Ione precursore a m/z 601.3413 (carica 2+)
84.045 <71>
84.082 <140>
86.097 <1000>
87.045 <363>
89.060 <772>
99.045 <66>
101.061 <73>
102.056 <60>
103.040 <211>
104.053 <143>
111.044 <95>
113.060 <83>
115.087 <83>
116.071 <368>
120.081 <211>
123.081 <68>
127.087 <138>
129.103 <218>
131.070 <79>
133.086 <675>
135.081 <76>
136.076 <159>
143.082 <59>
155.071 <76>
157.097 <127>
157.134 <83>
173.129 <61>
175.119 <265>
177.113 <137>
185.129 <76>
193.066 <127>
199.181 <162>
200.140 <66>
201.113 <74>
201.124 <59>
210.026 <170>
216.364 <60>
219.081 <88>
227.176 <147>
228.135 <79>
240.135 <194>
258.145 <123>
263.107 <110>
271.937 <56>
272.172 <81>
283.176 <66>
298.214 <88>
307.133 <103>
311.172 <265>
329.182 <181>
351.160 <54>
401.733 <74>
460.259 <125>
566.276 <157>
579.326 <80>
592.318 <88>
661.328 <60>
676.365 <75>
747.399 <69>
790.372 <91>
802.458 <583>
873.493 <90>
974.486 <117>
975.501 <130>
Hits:
- [+43.0058]-LTAAPAAAFGLR | tentative, 40%
Neutral mass: 1200.668 Da
Fragment matches:
imm L/I 86.097
y8 802.458
b3-H2O 311.172
y1 175.119
a1 129.103
imm F 120.081
b2-H2O 240.135
b3 329.182
b1 157.097
b2 258.145
y9 873.493
y8++ 401.733

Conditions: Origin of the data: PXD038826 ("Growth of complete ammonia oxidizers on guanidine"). The biological source of the sample is Candidatus Nitrospira inopinata. The digestion used trypsin. Which instrument and fragmentation? Q Exactive HF and HCD.